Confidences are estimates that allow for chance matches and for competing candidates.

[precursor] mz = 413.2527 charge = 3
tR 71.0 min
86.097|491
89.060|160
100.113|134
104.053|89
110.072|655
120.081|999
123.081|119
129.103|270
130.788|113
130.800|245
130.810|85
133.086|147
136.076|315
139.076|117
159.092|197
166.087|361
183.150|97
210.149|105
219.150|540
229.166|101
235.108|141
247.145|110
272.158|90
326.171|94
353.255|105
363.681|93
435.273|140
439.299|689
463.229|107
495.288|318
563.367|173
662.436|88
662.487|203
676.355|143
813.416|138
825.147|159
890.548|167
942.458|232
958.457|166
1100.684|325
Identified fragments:
imm L/I	86.097
imm H	110.072
imm F	120.081
y1	166.087
internal PLD	326.171
y3	435.273
b4	463.229
y4	563.367
y5	662.436
y7	890.548
y9	1100.684
Best hit: HPLDLVKIRF (0.99)
Modifications: none
Chemical formula: C59H96N16O13
Explained intensity: 40%
Bonds covered: 7 of 9
Protein match: Solute carrier family 25 member 32 (SLC25A32, Q9H2D1)
Organism: Homo sapiens
Precursor neutral mass: 1236.736 Da
Order not fixed by the main ion series: P2-L3, I8-R9

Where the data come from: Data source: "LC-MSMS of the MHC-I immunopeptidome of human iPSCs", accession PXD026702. The sample is from Homo sapiens. Recorded for this sample: strain: Fibro-iPSC; material: cells; treatment: interferon gamma; dose: 40 ng/mL; time: 72 hours; extract: MHC class I immunoprecipitation (W6/32). The experiment did not involve protease digestion of the sample. Acquired on Q Exactive HF.